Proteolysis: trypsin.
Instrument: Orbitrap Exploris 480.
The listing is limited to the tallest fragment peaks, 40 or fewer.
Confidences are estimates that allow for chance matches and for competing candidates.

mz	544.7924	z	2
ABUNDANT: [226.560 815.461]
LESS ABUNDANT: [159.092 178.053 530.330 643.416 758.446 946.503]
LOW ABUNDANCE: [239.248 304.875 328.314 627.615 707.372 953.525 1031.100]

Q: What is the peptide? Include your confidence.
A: AAMGDILIER - 0.99

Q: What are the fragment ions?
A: 530.330 = y4 | 643.416 = y5 | 758.446 = y6 | 815.461 = y7 | 946.503 = y8

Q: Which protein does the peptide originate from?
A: Uncharacterized protein (ENU12_07105, A0A7V4FHL7, Fervidobacterium pennivorans), residues 275 to 284; the same sequence is also encoded elsewhere (other genes: 1).